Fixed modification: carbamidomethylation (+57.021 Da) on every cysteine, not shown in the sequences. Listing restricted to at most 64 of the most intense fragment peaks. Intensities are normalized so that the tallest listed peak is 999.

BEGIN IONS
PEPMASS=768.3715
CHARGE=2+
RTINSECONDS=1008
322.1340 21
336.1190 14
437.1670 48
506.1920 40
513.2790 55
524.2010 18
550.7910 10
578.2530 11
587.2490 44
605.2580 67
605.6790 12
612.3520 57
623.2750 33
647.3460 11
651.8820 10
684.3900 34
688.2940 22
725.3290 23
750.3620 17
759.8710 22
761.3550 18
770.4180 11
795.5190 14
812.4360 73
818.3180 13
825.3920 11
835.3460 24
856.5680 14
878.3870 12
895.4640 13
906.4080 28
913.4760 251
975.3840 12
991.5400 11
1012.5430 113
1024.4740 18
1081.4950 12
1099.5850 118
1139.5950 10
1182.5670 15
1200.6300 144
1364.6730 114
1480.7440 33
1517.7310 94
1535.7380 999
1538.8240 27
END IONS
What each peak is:
513.28,y(5)
612.35,y(6)
812.44,y(8)
913.48,y(9)
1012.54,y(10)
1099.59,y(11)
1200.63,y(12)
336.12,b(3)
437.17,b(4)
524.20,b(5)
623.28,b(6)
895.46,y(9)-H2O
506.19,b(5)-H2O
605.26,b(6)-H2O
835.35,b(8)-H2O
759.87,precursor-NH3++
1535.74,precursor
Ranking:
- DGYTSVTEAVGTAHK 99%
Formula: C65H102N18O25
Theoretical neutral mass: 1534.7264 Da
Backbone bonds with an ion: 7 of 14
Measured neutral mass: 1534.728 Da

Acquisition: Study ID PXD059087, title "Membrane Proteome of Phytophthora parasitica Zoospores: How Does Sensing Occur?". Sample: Phytophthora nicotianae. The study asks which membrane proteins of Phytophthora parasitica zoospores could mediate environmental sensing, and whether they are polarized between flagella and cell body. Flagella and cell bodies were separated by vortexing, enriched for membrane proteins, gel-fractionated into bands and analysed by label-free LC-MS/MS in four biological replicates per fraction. Digestion was done with trypsin. Instrument used: timsTOF Pro.